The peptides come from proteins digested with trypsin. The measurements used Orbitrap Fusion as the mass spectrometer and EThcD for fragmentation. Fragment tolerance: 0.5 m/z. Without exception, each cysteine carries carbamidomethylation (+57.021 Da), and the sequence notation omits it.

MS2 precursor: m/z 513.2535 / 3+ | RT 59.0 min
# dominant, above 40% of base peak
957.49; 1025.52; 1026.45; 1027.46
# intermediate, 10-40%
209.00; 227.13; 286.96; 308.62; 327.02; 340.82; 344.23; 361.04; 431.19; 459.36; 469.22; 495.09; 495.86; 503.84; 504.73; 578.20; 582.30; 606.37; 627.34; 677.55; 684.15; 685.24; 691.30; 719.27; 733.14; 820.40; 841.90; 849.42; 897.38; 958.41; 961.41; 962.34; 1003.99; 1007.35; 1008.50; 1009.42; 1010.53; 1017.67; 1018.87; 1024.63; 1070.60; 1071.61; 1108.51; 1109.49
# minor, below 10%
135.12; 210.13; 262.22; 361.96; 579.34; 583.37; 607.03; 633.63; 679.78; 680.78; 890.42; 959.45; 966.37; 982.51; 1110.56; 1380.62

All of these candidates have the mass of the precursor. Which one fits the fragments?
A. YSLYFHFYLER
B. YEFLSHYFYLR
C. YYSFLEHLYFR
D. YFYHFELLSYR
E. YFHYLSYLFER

C, peptide YYSFLEHLYFR. b, y, c and z ion matches: 6 for A, 5 for B, 16 for C, 5 for D and 5 for E.

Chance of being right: 99%
Ion assignments:
- c2, 344.23
- c3, 431.19
- z3, 469.22
- c4, 578.20
- z4, 582.30
- y9^2, 606.37
- z10^2, 679.78
- c5, 691.30
- z5, 719.27
- c6, 820.40
- c7, 957.49
- z7, 961.41
- c8, 1070.60
- z8, 1108.51
- c10, 1380.62